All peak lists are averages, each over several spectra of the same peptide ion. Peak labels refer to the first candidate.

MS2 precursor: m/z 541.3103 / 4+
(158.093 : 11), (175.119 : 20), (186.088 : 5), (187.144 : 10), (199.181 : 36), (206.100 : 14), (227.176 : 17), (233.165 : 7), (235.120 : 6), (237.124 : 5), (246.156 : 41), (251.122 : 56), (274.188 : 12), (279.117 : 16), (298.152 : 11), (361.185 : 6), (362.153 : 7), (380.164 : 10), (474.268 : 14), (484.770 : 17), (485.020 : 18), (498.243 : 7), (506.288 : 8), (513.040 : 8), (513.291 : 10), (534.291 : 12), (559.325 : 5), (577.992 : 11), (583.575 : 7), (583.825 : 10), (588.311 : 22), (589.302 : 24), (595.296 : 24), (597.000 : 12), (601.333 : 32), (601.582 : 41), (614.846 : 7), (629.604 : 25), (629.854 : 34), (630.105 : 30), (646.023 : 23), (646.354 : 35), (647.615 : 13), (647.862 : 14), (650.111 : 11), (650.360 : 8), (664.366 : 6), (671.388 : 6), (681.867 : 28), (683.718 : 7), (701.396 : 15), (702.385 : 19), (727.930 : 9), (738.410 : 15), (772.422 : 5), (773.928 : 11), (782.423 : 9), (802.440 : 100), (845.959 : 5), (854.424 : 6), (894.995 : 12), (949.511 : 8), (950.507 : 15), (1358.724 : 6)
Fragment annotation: 175.119 (y1), 246.156 (y2), 361.185 (y3), 498.243 (y4), 595.296 (y5), 298.152 (y5²⁺), 646.354 (y11²⁺), 681.867 (y12²⁺), 738.410 (y13²⁺), 773.928 (y14²⁺), 802.440 (y15²⁺), 577.992 (y16³⁺), 894.995 (y17²⁺), 597.000 (y17³⁺), 646.023 (y18³⁺), 484.770 (y18⁴⁺), 683.718 (y19³⁺), 513.040 (y19⁴⁺), 227.176 (b2), 727.930 (b14²⁺), 158.093 (y1-NH3), 199.181 (a2), 235.120 (internal PH), 485.020 (y18⁴⁺ M+1), 513.291 (y19⁴⁺ M+1)
Top hit: ILFGKGAIAGLREQIPHDAR
Assignment confidence: very strong
Modifications: none
Chemical formula: C97H160N30O26
Intensity explained: 47%
Bonds covered: 15 of 19
From protein: NADPH-dependent aldehyde reductase YqhD (yqhD, Q46856)
Location: 12-31
Species: Escherichia coli
Order not shown by the fragments: G10-Q14

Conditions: This one is from Escherichia coli. Fragmentation was done with HCD.